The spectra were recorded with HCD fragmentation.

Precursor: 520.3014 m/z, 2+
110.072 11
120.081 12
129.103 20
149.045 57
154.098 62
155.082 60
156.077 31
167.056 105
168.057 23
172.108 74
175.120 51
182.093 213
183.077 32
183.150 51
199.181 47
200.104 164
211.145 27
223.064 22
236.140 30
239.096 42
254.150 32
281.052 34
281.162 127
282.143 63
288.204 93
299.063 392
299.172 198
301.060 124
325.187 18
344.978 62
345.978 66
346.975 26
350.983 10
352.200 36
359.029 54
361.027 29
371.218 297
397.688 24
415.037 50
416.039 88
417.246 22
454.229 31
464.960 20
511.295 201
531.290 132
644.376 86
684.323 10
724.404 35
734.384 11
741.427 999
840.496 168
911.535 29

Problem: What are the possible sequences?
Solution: QAVPLNELR (99%)

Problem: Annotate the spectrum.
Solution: 741.43 [y6]; 371.22 [y6++]; 182.09 [b2-H2O]; 511.30 [prec-H2O++]; 299.17 [b3]; 840.50 [y7]; 200.10 [b2]; 531.29 [y4]; 281.16 [b3-H2O]; 288.20 [y2]; 644.38 [y5]; 172.11 [a2]; 282.14 [b3-NH3]; 183.15 [int(PL-CO)]; 175.12 [y1]; 724.40 [y6-NH3]; 183.08 [b2-NH3]; 454.23 [int(PLNE)]; 911.54 [y8]; 211.15 [int(PL)]; 417.25 [y3]; 325.19 [int(PLN)]; 734.38 [b7-H2O]

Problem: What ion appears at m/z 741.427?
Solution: The m/z 741.427 peak is y6, meaning the last 6 residues (PLNELR), charge 1+.

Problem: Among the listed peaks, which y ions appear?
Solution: y1, y2, y3, y4, y5, y6, y7 and y8.

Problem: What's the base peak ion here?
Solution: At m/z 741.427 the ion is y6, which denotes the last 6 residues (PLNELR), charge 1+.